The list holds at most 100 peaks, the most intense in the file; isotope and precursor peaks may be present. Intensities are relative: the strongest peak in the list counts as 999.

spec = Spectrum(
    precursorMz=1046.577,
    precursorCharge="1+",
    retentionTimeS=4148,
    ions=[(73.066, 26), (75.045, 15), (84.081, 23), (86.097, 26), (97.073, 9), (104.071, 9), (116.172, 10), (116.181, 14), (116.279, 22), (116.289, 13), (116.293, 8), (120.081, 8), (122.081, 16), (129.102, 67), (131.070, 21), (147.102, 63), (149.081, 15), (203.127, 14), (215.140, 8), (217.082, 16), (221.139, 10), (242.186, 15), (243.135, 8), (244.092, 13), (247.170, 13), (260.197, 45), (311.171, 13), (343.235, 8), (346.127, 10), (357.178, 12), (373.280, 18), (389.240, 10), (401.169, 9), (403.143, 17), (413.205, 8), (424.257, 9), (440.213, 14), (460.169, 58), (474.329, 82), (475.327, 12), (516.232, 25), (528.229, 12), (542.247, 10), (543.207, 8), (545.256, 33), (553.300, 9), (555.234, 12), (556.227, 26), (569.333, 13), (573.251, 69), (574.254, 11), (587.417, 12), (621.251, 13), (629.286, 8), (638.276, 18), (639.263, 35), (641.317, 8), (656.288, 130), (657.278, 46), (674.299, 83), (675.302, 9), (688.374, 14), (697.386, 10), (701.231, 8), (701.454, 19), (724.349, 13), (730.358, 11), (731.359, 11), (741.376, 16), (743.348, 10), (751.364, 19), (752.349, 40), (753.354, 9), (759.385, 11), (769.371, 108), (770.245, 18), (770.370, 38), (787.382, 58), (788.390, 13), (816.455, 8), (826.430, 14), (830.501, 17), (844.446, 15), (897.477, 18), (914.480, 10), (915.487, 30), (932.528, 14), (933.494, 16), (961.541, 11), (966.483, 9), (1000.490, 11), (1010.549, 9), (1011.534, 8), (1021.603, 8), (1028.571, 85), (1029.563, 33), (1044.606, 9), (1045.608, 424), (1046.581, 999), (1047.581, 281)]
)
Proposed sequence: SEENITIKL - near certain
Modified residues: none
Calculated mass: 1045.5655 Da
Backbone bonds with an ion: 7 of 8
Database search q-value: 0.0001
Source protein: DNA mismatch repair protein Msh2 (MSH2, P43246)
Position in protein: 900-908
Matched peaks:
656.288,b6-H2O
769.371,b7-H2O
1028.571,precursor-H2O
674.299,b6
474.329,y4
573.251,b5
787.382,b7
460.169,b4
657.278,b6-NH3
260.197,y2
770.370,b7-H2O isotope
545.256,a5
915.487,b8
86.097,L/I immonium
556.227,b5-NH3
84.081,K-NH3 immonium
701.454,y6
897.477,b8-H2O
373.280,y3
830.501,y7
217.082,b2
242.186,y2-H2O
788.390,b7 isotope
244.092,internal-EN
555.234,b5-H2O
587.417,y5
357.178,internal-ENI
574.254,b5 isotope
759.385,a7
346.127,b3
675.302,b6 isotope
343.235,internal-TIK
215.140,internal-IT

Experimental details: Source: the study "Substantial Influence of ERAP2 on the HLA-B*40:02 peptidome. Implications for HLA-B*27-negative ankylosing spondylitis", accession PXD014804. Origin (species): Homo sapiens. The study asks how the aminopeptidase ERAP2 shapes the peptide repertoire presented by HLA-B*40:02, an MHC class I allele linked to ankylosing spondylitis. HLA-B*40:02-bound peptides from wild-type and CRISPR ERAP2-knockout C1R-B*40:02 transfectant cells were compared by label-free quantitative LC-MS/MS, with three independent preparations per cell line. Sample conditions: strain: HMy2.C1R transfected with HLA-B*40:02; material: B lymphoblastoid cells; extract: HLA class I-bound peptides (W6/32 immunoaffinity, acid elution). Enzyme: none (no digestion step). How were the spectra acquired? On Q Exactive, using HCD.